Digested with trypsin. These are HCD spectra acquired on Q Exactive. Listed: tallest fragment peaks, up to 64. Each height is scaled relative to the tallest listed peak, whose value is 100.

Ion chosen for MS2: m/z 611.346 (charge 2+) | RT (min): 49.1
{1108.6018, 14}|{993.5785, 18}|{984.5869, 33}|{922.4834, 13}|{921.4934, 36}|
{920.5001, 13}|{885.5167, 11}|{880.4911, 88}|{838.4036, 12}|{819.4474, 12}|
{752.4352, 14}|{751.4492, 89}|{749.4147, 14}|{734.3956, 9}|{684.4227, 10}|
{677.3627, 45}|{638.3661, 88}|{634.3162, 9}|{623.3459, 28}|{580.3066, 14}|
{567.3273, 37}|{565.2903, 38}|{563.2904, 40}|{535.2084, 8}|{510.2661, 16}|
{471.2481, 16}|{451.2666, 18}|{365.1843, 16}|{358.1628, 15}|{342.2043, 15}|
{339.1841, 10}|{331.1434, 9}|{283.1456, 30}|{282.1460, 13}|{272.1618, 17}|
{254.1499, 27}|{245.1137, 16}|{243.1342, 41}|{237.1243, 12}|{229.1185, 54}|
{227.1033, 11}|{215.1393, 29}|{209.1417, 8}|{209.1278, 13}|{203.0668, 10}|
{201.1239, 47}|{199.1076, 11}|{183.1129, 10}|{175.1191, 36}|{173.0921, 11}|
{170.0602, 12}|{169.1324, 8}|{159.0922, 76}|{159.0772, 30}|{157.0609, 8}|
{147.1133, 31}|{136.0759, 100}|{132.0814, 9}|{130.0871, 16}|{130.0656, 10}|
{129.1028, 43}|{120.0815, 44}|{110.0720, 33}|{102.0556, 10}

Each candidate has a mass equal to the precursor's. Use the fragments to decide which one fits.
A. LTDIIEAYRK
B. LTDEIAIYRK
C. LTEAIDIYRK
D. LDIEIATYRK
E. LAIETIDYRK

D - LDIEIATYRK.

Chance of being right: 99%
Explained peaks: 147.1133 -> y1, 567.3273 -> y4, 638.3661 -> y5, 751.4492 -> y6, 880.4911 -> y7, 993.5785 -> y8, 1108.6018 -> y9, 229.1185 -> b2, 342.2043 -> b3, 471.2481 -> b4, 129.1028 -> y1-H2O, 130.0871 -> y1-NH3, 201.1239 -> a2, 358.1628 -> int. DIE, 102.0556 -> E immonium, 136.0759 -> Y immonium